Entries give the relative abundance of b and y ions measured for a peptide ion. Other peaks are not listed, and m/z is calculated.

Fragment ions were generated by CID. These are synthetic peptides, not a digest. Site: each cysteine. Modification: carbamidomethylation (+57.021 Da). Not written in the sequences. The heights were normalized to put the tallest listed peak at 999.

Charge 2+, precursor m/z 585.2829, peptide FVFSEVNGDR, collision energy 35
175.119 11 y1
247.144 289 b2
280.643 1 y5++
290.146 13 y2
345.164 2 y6++
347.167 87 y3
388.680 1 y7++
394.213 94 b3
461.210 232 y4
462.215 552 y8++
481.245 51 b4
511.749 18 y9++
560.279 344 y5
610.287 110 b5
689.321 173 y6
709.356 106 b6
776.353 379 y7
823.398 44 b7
880.420 10 b8
923.422 999 y8
995.447 22 b9
1022.490 13 y9

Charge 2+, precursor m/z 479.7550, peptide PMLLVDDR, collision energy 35
175.119 119 y1
229.101 392 b2
252.624 1 y4++
290.146 351 y2
309.166 3 y5++
342.185 323 b3
405.173 212 y3
431.229 13 y7++
455.269 260 b4
504.241 452 y4
554.337 136 b5
617.325 531 y5
669.364 279 b6
730.409 999 y6
784.391 67 b7
861.450 111 y7

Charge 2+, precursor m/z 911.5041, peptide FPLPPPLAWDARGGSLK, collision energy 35
245.128 1 b2
260.197 2 y2
347.229 3 y3
358.213 14 b3
402.222 5 y8++
404.250 3 y4
455.265 16 b4
461.272 21 y5
495.262 4 y9++
530.780 14 y10++
552.318 9 b5
587.322 4 y11++
617.373 18 y6
635.849 57 y12++
649.371 6 b6
681.372 11 b12++
684.375 122 y13++
688.410 138 y7
709.883 11 b13++
732.902 999 y14++
738.393 39 b14++
762.455 21 b7
781.909 33 b15++
789.444 146 y15++
803.437 31 y8
833.492 30 b8
837.970 52 y16++
838.451 52 b16++
989.516 50 y9
1019.571 12 b9
1060.553 25 y10
1134.598 71 b10
1173.637 16 y11
1205.635 5 b11
1270.690 55 y12
1361.736 14 b12
1367.743 109 y13
1418.758 4 b13
1464.796 140 y14
1475.779 5 b14
1562.811 9 b15
1577.880 39 y15
1674.933 10 y16
1675.896 13 b16

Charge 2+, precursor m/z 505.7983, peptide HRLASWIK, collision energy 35
147.113 38 y1
239.648 2 b4++
260.197 99 y2
267.158 9 y4++
283.164 2 b5++
294.167 79 b2
359.218 26 y6++
376.204 381 b6++
407.251 20 b3
432.746 350 b7++
437.269 41 y7++
446.276 141 y3
478.288 136 b4
533.308 82 y4
565.320 57 b5
604.345 29 y5
717.429 138 y6
751.400 673 b6
864.484 999 b7
873.531 19 y7

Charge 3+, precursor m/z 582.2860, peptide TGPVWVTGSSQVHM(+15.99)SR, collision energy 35
175.119 4 y1
205.097 2 y3++
256.129 22 b3
262.151 7 y2
273.626 5 y4++
323.160 1 y5++
355.198 89 b4
387.190 6 y6++
409.186 17 y3
430.706 14 y7++
474.222 23 y8++
502.733 159 y9++
541.277 140 b5
546.245 80 y4
553.256 362 y10++
602.791 569 y11++
640.345 72 b6
645.314 16 y5
668.836 1 b13++
695.830 999 y12++
741.393 33 b7
742.354 11 b14++
745.364 85 y13++
773.372 5 y6
793.891 212 y14++
798.414 4 b8
822.402 72 y15++
860.404 5 y7
885.446 1 b9
947.436 4 y8
972.479 2 b10
1004.458 2 y9
1105.505 1 y10
1199.605 1 b12

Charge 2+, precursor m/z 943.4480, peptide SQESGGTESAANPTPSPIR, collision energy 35
288.203 1 y2
345.140 15 b3
385.256 68 y3
432.173 16 b4
472.288 22 y4
476.764 1 y9++
489.194 8 b5
512.283 3 y10++
546.215 8 b6
555.799 2 y11++
569.341 405 y5
620.320 2 y12++
647.263 19 b7
670.388 56 y6
699.355 5 y14++
727.865 4 y15++
767.441 999 y7
771.381 28 y16++
776.306 57 b8
835.903 64 y17++
863.338 45 b9
881.484 478 y8
934.375 109 b10
952.521 216 y9
1005.412 123 b11
1023.558 131 y10
1110.590 235 y11
1119.455 288 b12
1216.508 17 b13
1239.633 109 y12
1317.555 133 b14
1340.680 50 y13
1397.702 51 y14
1414.608 4 b15
1454.723 78 y15
1501.640 47 b16
1541.755 71 y16
1598.693 1 b17
1670.798 28 y17
1711.777 32 b18

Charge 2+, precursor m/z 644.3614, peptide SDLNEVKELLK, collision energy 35
203.066 9 b2
260.197 51 y2
316.150 100 b3
365.247 13 y6++
373.281 69 y3
430.193 49 b4
458.225 7 b8++
486.790 121 y8++
502.324 125 y4
543.332 999 y9++
559.236 74 b5
571.309 15 b10++
600.845 56 y10++
630.419 183 y5
658.304 40 b6
729.487 211 y6
786.399 11 b7
858.529 146 y7
915.442 80 b8
972.572 164 y8
1028.526 122 b9
1085.656 30 y9
1141.610 140 b10

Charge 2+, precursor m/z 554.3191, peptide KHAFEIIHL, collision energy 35
248.168 5 y4++
266.161 17 b2
269.161 65 y2
307.158 1 b5++
337.198 11 b3
382.245 18 y3
386.224 1 y6++
420.242 2 b7++
484.267 9 b4
488.772 442 b8++
490.272 999 y8++
495.329 56 y4
613.309 16 b5
624.372 13 y5
726.393 19 b6
771.440 56 y6
839.477 64 b7
842.477 100 y7
976.536 9 b8
979.536 63 y8

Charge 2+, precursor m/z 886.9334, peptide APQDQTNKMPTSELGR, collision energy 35
297.156 4 b3
345.224 55 y3
412.183 50 b4
442.217 5 b8++
445.724 2 y8++
474.267 29 y4
540.241 47 b5
556.264 9 b10++
561.299 35 y5
566.793 4 y10++
617.316 7 y11++
641.289 40 b6
650.304 7 b12++
662.347 32 y6
681.346 119 y12++
714.825 2 b13++
738.859 180 y13++
755.332 55 b7
759.400 999 y7
771.367 6 b14++
799.878 5 b15++
802.888 147 y14++
851.415 310 y15++
890.440 67 y8
1014.467 287 b9
1018.535 123 y9
1111.520 8 b10
1132.578 154 y10
1212.568 17 b11
1233.626 143 y11
1299.600 10 b12
1361.684 89 y12
1428.642 45 b13
1476.711 84 y13
1541.726 24 b14
1598.748 12 b15
1604.770 19 y14

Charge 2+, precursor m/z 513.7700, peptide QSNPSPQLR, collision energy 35
175.119 119 y1
216.098 232 b2
257.161 16 y4++
288.203 109 y2
300.677 8 y5++
330.141 157 b3
349.203 735 y6++
406.225 212 y7++
416.262 60 y3
427.194 14 b4
449.741 17 y8++
513.314 4 y4
514.226 5 b5
600.346 213 y5
611.278 13 b6
697.399 999 y6
739.337 8 b7
811.442 240 y7
852.421 19 b8
898.474 19 y8

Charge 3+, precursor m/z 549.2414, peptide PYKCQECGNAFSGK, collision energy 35
195.113 31 b3++
204.134 45 y2
255.140 14 y5++
261.123 75 b2
275.128 36 b4++
291.166 134 y3
312.161 37 y6++
339.157 56 b5++
389.218 110 b3
403.679 135 b6++
420.687 202 y8++
438.235 228 y4
483.694 148 b7++
485.208 188 y9++
509.272 235 y5
512.205 76 b8++
569.226 61 b9++
604.745 75 b10++
623.315 174 y6
677.308 212 b5
678.279 206 b11++
680.336 329 y7
693.300 813 y12++
750.306 141 b13++
774.832 999 y13++
806.350 48 b6
840.367 463 y8
966.381 9 b7
969.409 109 y9
1023.402 3 b8
1097.468 5 y10
1257.499 41 y11

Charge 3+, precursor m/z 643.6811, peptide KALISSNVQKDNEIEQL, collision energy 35
200.139 3 b2
257.173 12 b5++
260.160 83 y2
313.223 24 b3
389.203 89 y3
407.245 37 b8++
426.307 62 b4
471.274 52 b9++
502.287 61 y4
513.340 180 b5
535.322 42 b10++
558.780 84 y9++
592.835 34 b11++
600.372 327 b6
608.314 67 y10++
649.857 22 b12++
665.336 3 y11++
714.378 380 b13++
714.414 380 b7
745.373 10 y6
752.368 17 y13++
770.920 975 b14++
808.910 7 y14++
813.483 37 b8
835.441 828 b15++
860.400 14 y7
865.452 91 y15++
899.471 999 b16++
941.541 38 b9
988.495 20 y8
1069.636 8 b10
1116.553 25 y9
1184.663 1 b11
1298.706 1 b12